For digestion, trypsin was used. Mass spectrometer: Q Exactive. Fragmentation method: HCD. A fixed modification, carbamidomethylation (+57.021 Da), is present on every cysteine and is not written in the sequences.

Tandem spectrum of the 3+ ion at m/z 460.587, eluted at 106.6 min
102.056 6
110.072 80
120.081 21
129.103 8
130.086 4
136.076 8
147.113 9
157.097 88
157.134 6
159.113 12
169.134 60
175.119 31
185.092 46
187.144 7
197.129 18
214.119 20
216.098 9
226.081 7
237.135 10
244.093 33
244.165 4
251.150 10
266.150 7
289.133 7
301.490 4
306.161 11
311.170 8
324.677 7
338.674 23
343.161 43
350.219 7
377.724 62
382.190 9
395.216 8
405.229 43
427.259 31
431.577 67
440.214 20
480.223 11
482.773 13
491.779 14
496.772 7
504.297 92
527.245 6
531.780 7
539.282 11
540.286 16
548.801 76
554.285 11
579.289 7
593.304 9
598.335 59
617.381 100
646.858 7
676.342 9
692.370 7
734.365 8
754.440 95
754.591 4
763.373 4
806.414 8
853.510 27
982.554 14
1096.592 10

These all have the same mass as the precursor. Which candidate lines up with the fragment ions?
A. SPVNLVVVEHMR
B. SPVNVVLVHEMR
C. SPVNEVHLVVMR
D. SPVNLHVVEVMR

The peptide is SPVNEVHLVVMR (C). Matched b and y ions per candidate: 9 for A, 9 for B, 19 for C and 11 for D.

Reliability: very high, 99%
Identified fragments: 102.056 (imm. E), 110.072 (imm. H), 157.097 (a2), 169.134 (internal-PV-CO), 175.119 (y1), 185.092 (b2), 197.129 (internal-PV), 214.119 (internal-VN), 216.098 (internal-NE-CO), 226.081 (internal-NE-H2O), 237.135 (internal-VH), 244.093 (internal-NE), 251.150 (internal-HL), 266.150 (b3-H2O), 289.133 (y2-NH3), 306.161 (y2), 311.170 (internal-PVN), 343.161 (internal-VNE), 350.219 (internal-VHL), 377.724 (y6++), 382.190 (b7++), 405.229 (y3), 427.259 (y7++), 431.577 (y11+++), 440.214 (internal-PVNE), 480.223 (internal-NEVH), 482.773 (y8-H2O++), 491.779 (y8++), 504.297 (y4), 527.245 (b5), 539.282 (internal-PVNEV), 540.286 (y9-NH3++), 548.801 (y9++), 598.335 (y10++), 617.381 (y5), 646.858 (y11++), 676.342 (internal-PVNEVH), 754.440 (y6), 763.373 (b7), 853.510 (y7), 982.554 (y8), 1096.592 (y9)